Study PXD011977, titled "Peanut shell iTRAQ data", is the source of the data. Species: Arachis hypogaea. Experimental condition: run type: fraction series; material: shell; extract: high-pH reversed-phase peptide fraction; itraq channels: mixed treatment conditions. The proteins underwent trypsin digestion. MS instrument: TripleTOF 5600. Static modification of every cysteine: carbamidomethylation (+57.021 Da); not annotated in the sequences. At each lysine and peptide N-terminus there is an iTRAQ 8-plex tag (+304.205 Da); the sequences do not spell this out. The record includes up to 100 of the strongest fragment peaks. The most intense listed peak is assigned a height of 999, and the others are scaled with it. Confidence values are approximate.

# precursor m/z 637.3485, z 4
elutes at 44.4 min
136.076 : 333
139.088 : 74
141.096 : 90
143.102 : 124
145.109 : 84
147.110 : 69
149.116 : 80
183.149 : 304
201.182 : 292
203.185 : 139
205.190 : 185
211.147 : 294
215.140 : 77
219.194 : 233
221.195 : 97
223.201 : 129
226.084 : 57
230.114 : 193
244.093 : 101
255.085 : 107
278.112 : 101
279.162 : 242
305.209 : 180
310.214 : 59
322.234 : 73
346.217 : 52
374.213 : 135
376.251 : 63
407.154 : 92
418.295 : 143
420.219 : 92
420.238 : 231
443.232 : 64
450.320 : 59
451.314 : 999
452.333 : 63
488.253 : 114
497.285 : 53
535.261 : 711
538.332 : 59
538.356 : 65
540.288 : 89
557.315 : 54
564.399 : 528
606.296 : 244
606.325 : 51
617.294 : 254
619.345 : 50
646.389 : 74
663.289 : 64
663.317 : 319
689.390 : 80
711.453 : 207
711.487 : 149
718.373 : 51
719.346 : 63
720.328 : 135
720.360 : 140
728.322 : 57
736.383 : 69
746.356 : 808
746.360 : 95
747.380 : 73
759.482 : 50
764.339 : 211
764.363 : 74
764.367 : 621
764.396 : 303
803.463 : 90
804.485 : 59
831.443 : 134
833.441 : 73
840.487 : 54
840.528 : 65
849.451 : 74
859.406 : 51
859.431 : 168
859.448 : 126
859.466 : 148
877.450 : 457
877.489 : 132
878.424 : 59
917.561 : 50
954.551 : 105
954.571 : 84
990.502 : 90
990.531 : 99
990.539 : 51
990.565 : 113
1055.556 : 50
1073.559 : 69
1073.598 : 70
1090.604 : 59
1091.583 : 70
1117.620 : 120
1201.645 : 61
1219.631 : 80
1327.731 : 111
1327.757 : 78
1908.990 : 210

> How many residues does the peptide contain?
It has 17 residues.

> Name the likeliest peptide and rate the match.
DDAGTIITQPLYNEFLK
Posterior probability: 99%

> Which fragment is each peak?
136.076 imm(Y), 230.114 internal AGT, 244.093 internal DAG, 305.209 intact tag, 407.154 internal YNE, 420.238 b1, 451.314 y1, 535.261 b2, 564.399 y2, 606.296 b3, 663.317 b4, 711.453 y3, 746.360 b5-H2O, 764.367 b5, 840.528 y4, 849.451 a6, 859.448 b6-H2O, 877.450 b6, 954.551 y5, 990.539 b7, 1055.556 y16-NH3++, 1073.559 b8-H2O, 1091.583 b8, 1117.620 y6, 1201.645 b9-H2O, 1219.631 b9, 1327.757 y8

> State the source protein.
Chitinase (Class II) (chi2;2, Q42515), residues 25 to 41.

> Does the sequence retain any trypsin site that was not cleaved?
None present.

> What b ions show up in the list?
b1, b2, b3, b4, b5, b6, b7, b8 and b9.

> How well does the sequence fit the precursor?
The error is -9.4 ppm, given a calculated m/z of 637.3545.